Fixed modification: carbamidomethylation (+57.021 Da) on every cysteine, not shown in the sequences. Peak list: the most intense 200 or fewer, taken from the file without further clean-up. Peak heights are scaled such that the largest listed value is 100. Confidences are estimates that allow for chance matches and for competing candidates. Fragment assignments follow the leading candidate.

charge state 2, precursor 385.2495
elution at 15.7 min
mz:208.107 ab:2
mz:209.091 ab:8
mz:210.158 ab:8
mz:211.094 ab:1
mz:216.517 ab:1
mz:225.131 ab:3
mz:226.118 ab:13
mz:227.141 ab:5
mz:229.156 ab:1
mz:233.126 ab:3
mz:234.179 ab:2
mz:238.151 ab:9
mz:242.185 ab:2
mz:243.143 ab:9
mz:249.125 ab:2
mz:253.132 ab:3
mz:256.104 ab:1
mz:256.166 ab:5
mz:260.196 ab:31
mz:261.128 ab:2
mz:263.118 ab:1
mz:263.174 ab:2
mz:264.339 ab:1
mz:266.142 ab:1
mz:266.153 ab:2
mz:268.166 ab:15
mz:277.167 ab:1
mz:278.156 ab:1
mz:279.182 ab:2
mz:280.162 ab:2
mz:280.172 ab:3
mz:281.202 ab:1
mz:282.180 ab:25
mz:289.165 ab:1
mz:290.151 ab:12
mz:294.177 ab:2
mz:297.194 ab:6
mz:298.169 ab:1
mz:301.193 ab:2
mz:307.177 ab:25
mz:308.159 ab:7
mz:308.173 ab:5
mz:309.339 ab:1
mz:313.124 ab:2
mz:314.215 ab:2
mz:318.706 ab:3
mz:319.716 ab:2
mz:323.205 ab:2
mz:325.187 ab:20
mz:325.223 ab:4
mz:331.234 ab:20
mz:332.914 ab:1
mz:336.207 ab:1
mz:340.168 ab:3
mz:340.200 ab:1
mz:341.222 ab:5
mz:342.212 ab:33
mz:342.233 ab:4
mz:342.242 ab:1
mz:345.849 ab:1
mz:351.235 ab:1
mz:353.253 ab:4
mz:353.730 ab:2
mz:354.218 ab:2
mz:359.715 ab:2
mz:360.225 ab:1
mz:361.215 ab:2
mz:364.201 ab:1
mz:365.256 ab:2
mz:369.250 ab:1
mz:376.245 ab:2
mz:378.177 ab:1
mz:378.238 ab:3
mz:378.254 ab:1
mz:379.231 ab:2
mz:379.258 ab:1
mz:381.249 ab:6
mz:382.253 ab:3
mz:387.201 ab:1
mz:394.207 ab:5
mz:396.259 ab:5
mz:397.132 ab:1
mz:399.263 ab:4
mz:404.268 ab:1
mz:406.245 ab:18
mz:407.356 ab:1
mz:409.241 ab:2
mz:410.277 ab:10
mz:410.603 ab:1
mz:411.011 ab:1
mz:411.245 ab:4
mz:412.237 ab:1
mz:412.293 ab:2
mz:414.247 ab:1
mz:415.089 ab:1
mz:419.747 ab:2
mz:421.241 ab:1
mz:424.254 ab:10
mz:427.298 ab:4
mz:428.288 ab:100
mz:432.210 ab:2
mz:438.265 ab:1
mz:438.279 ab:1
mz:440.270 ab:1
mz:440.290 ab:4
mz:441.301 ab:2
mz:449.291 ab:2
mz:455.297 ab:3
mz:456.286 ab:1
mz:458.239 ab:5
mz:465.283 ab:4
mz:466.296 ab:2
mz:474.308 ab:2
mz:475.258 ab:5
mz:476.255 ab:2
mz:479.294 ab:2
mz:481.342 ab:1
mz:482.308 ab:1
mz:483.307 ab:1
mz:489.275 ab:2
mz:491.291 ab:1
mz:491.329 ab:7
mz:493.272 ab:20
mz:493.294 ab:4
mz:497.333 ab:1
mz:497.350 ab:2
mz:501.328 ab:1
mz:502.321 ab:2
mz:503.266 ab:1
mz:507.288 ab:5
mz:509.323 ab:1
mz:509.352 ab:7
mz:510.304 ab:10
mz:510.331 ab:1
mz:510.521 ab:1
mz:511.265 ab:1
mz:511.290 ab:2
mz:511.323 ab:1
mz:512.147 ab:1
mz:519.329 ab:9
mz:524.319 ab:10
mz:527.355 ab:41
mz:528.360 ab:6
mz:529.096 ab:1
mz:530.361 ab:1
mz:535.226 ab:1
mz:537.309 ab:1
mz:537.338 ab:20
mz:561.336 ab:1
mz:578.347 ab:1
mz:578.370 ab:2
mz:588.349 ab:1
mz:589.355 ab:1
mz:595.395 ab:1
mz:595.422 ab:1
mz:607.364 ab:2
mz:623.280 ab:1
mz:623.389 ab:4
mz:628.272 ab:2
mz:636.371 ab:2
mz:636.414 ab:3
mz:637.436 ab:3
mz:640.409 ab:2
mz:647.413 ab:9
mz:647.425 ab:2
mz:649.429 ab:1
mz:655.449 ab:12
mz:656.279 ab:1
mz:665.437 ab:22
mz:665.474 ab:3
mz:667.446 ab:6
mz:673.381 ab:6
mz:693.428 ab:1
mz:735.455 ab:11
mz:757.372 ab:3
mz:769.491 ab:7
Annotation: 260.20: y2, 331.23: y3, 428.29: y4, 527.36: y5, 655.45: y6, 243.14: b2, 342.21: b3, 510.30: b5, 623.39: b6, 242.19: y2-H2O, 410.28: y4-H2O, 510.33: y5-NH3, 319.72: y6-NH3++, 225.13: b2-H2O, 226.12: b2-NH3, 325.19: b3-NH3, 493.27: b5-NH3, 314.22: a3, 482.31: a5, 595.40: a6, 376.25: parent-H2O++, 769.49: parent, 268.17: int. VPA, 282.18: int. PAL, 325.22: int. KVP, 381.25: int. VPAL, 396.26: int. KVPA, 528.36: y5 M+1
Interpretation: NKVPALK
Confidence in the match: 99%
Elemental formula: C35H64N10O9
Mass error: -1.7 ppm
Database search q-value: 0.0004
Protein: Small ribosomal subunit protein uS12 (rpsL, B8H416)
Position in protein: 19-25
Protein's organism: Caulobacter vibrioides

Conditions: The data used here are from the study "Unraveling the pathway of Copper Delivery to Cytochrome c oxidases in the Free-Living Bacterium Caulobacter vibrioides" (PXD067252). Organism(s): Caulobacter vibrioides NA1000. The sample: strain: NA1000; material: whole cells. The digest was prepared with trypsin. These spectra were measured on timsTOF Pro.